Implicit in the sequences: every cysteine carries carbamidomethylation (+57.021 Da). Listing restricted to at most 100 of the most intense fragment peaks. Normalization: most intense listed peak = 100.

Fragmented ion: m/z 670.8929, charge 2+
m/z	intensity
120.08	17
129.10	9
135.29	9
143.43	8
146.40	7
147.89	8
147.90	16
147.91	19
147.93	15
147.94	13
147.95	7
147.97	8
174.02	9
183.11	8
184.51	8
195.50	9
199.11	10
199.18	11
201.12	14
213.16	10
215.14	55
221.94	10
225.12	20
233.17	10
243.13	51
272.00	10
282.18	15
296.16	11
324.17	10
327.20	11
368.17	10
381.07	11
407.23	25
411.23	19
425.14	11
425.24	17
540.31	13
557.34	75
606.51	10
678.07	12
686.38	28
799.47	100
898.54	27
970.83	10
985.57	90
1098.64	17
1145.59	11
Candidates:
1) ELISVLEPSRVV (99%)
Chemical formula: C60H105N15O19
Monoisotopic mass: 1339.7711 Da
Intensity explained: 58%
Backbone bonds with an ion: 6 of 11
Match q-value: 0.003
Protein's organism: Caenorhabditis elegans
Observed mass: 1339.771 Da
Annotated peaks:
183.11 → int. IS-H2O
201.12 → int. IS
213.16 → int. VL
215.14 → a2
225.12 → b2-H2O
243.13 → b2
425.24 → b4-H2O
540.31 → y5-NH3
557.34 → y5
686.38 → y6
799.47 → y7
898.54 → y8
985.57 → y9
1098.64 → y10

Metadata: Sample from Caenorhabditis elegans. Sample conditions: strain: syp-4::ha(ie29); gfp::cosa-1(meIs8); genotype: HA-tagged SYP-4, GFP-tagged COSA-1; material: meiotic nuclei from germline; time: young adult (48 hours after L1); medium: peptone-enriched nematode growth medium with E. coli OP50; treatment: bait: anti-HA antibody (SYP-4::HA); extract: anti-HA immunoprecipitation, in-gel digestion. Digestion was done with chymotrypsin.